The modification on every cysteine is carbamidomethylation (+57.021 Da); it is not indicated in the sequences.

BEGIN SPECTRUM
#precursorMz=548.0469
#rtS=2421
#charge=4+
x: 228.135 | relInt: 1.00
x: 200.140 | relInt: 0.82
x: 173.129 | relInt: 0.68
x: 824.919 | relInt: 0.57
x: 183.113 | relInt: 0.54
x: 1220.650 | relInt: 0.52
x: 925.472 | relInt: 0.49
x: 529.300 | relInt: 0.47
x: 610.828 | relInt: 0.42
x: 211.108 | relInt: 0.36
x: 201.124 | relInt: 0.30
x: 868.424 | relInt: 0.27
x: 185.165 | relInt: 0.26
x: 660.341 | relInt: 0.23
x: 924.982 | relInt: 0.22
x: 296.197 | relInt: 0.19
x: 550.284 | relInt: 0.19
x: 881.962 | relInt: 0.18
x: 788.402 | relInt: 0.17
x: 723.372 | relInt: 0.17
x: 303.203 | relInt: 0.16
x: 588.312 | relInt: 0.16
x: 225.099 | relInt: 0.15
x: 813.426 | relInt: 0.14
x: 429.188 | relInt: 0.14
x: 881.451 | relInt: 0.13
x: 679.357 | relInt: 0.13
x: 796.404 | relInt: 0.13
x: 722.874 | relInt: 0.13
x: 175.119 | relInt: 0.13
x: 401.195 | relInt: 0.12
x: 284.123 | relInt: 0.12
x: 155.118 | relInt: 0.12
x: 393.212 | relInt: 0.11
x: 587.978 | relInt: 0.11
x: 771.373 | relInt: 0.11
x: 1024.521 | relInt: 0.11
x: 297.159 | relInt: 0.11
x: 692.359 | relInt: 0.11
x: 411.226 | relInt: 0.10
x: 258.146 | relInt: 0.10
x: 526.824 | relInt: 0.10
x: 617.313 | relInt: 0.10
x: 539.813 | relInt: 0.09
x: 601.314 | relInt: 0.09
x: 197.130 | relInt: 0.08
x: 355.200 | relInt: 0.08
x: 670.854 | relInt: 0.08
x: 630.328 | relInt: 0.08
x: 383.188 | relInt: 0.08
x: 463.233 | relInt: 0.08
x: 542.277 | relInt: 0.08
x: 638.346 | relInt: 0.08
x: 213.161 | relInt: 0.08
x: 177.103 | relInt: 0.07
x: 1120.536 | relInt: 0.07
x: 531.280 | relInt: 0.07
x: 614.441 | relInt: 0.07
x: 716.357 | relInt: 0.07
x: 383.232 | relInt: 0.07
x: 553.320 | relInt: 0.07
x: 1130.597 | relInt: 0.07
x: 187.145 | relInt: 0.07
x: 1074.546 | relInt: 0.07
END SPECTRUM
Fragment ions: 303.203 (y3) | 529.300 (y5) | 660.341 (y6) | 788.402 (y7) | 463.233 (y8 2+) | 1024.521 (y9) | 1220.650 (y11) | 610.828 (y11 2+) | 679.357 (y12 2+) | 722.874 (y13 2+) | 796.404 (y14 2+) | 531.280 (y14 3+) | 824.919 (y15 2+) | 550.284 (y15 3+) | 587.978 (y16 3+) | 924.982 (y17 2+) | 228.135 (b2) | 771.373 (y7-NH3) | 211.108 (b2-NH3) | 411.226 (b4-NH3) | 200.140 (a2) | 173.129 (LS-CO internal) | 183.113 (LS-H2O internal) | 197.130 (PV internal) | 201.124 (LS internal) | 225.099 (SH internal) | 258.146 (SLG internal) | 284.123 (PEG internal) | 296.197 (PVV internal) | 429.188 (GFSH internal) | 692.359 (PVVHQM internal) | 588.312 (y16 3+ iso1) | 723.372 (y13 2+ iso1)
Best candidate: LNLSLGFSHPVVHQMPEGVK
Probability correct: 99%
Close rivals: none
Monoisotopic mass: 2188.1463 Da
Precursor error: +5.6 ppm
Matched intensity: 71%
Bond coverage: 14 of 19
Observed mass: 2188.158 Da
Residues the ladder does not order: L1-N2, P10-V11, P16-E17, G18-K20

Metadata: Organism of origin: Burkholderia sp. H5.7(2011). Recorded for this sample: strain: SRS-46; genome: SAMN08567954; material: cells; treatment: uranyl nitrate; dose: 1000 µM uranium; time: 1 day; medium: 4 M medium with 0.04% yeast extract. Proteolysis: trypsin. Instrument of acquisition: Q Exactive.